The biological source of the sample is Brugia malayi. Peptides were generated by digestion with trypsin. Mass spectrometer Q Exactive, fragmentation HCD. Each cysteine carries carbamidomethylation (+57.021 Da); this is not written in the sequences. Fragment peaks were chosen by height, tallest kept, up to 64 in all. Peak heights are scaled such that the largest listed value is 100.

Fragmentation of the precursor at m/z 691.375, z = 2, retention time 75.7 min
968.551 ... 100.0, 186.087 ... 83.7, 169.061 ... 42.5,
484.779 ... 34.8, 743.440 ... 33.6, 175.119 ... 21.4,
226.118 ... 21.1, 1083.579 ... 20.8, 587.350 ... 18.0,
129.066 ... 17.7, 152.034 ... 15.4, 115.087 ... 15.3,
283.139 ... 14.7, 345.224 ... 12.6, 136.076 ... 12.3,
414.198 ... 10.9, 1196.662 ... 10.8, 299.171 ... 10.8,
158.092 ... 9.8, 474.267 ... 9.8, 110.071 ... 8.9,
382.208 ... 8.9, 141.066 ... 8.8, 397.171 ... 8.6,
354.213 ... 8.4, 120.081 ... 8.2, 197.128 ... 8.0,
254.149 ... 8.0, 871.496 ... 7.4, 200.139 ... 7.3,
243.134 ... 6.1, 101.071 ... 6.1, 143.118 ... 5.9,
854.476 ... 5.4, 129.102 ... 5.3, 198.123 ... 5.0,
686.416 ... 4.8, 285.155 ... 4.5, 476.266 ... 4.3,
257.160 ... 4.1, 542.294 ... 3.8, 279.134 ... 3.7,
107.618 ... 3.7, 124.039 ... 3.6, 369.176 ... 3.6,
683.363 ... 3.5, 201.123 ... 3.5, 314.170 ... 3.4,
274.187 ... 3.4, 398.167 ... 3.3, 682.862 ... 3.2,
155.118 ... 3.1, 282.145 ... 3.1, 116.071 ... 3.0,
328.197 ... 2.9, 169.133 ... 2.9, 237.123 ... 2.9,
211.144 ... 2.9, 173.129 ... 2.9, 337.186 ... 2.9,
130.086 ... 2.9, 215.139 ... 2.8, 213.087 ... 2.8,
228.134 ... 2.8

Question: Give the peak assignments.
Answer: y1 +R = 175.119, y2 +V = 274.187, y3 +A = 345.224, y4 +E = 474.267, y5 +I = 587.350, y6 +V = 686.416, y7 +G = 743.440, y8 +Q = 871.496, y9 +P = 968.551, y9++ = 484.779, y10 +D = 1083.579, y10++ = 542.294, y11 +L = 1196.662, b2 +GQ = 186.087, b3 +L = 299.171, b4 +D = 414.198, y2-NH3 = 257.160, y3-NH3 = 328.197, y8-NH3 = 854.476, y9-NH3++ = 476.266, b2-NH3 = 169.061, b3-NH3 = 282.145, b4-NH3 = 397.171, a2 = 158.092, precursor-NH3++ = 682.862, int(PQ-CO) = 198.123, int(DP) = 213.087, int(IE-CO) = 215.139, int(PQ) = 226.118, int(IE) = 243.134, int(PQG) = 283.139, int(QGV) = 285.155, int(IEA) = 314.170, int(PQGV) = 382.208, int(DPQG) = 398.167, Imm-Q = 101.071, precursor-NH3++ isotope = 683.363

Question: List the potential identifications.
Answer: GQLDPQGVIEAVR - almost certain, 99%

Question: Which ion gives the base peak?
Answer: m/z 968.551, ion y9, the last 9 residues (PQGVIEAVR), charge 1+.

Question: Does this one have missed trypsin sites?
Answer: No site was missed.

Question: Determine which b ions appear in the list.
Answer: b2, b3 and b4.